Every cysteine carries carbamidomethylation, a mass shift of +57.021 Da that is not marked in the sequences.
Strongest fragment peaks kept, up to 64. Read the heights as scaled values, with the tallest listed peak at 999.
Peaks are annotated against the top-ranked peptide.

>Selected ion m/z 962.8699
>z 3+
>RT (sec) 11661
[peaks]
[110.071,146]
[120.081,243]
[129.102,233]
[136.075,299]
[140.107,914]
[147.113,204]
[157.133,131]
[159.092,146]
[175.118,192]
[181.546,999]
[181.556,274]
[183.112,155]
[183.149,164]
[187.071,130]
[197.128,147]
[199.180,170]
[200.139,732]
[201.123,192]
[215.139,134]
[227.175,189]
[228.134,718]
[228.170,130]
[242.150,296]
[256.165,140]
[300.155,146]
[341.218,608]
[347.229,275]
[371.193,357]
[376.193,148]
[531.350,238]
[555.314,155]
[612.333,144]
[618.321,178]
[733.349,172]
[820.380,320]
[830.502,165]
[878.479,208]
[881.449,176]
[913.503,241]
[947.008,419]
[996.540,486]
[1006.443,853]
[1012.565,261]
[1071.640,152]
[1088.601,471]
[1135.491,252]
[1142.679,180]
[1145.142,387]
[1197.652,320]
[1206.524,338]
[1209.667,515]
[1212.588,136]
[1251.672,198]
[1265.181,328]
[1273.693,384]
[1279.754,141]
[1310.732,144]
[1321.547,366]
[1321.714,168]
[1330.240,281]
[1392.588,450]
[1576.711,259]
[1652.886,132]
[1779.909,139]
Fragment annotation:
147.113 → y1
347.229 → y3
531.350 → y5
830.502 → y7
1071.640 → y9
1142.679 → y10
1779.909 → y15
947.008 → y16(2+)
996.540 → y17(2+)
1088.601 → y18(2+)
1145.142 → y19(2+)
1209.667 → y20(2+)
1273.693 → y21(2+)
1330.240 → y22(2+)
228.134 → b2
341.218 → b3
129.102 → y1-H2O
1265.181 → y21-NH3(2+)
1321.714 → y22-NH3(2+)
200.139 → a2
300.155 → internal DAL
371.193 → internal LQE
555.314 → internal QELK(prop)
110.071 → imm. H
Suggested sequence: NLLQELK(prop)VIQENEHALQK(prop)DALSIK
P(correct): 90%
Alternatives: none
Molecular formula: C128H216N34O41
Monoisotopic mass: 2885.5862 Da
Error: +0.6 ppm
Explained intensity: 43%
Bonds covered: 14 of 23
Protein match: Structural maintenance of chromosomes protein 4 (SMC4, Q9NTJ3)
Taxon: Homo sapiens
Neutral mass: 2885.588 Da

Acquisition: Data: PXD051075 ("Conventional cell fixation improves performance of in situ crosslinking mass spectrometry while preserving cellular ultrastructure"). The study covers Escherichia coli and Homo sapiens. The enzyme used for digestion was trypsin. The measurements used Orbitrap Eclipse as the mass spectrometer and HCD for fragmentation.